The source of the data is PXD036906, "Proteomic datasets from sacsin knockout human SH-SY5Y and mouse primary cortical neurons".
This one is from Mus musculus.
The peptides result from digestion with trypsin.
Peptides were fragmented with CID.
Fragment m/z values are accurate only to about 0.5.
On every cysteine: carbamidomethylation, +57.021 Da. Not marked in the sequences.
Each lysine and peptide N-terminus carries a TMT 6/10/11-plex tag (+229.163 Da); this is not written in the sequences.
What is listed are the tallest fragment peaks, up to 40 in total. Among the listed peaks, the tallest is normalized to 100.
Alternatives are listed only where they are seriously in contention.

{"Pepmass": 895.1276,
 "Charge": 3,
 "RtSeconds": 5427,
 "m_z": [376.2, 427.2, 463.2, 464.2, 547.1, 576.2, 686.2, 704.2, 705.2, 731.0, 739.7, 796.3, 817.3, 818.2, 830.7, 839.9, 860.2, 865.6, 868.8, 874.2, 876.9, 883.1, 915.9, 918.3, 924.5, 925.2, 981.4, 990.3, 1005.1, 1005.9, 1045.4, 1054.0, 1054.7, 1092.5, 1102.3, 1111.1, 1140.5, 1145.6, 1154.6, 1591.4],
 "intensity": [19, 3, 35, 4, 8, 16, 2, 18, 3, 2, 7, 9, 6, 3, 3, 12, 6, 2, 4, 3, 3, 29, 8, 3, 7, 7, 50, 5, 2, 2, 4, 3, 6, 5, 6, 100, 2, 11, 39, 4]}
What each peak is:
y(1) +K	376.2
y(2) +S	463.2
y(3) +L	576.2
y(4) +Q	704.2
y(5) +L	817.3
y(6) +T	918.3
y(8) +SS	1092.5
b(3) +ETS	547.1
b(12)^2	739.7
b(13) +L	1591.4
b(13)^2	796.3
b(14)^2 +S	839.9
b(15)^2 +S	883.1
b(17)^2 +TL	990.3
b(19)^2 +QL	1111.1
b(20)^2 +S	1154.6
y(4)-H2O	686.2
b(14)-H2O^2	830.7
b(15)-H2O^2	874.2
b(17)-H2O^2	981.4
b(18)-H2O^2	1045.4
b(20)-H2O^2	1145.6
y(2) M+1	464.2
y(4) M+1	705.2
Best hit: ETSPSSNNSSEELSSTLQLSK
Confidence in the match: 99%
Error: +0.3 ppm; Backbone bonds with an ion: 10 of 20; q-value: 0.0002; Protein's organism: Mus musculus; Precursor neutral mass: 2682.361 Da; Stretches of unproven order: E1-S3, P4-E12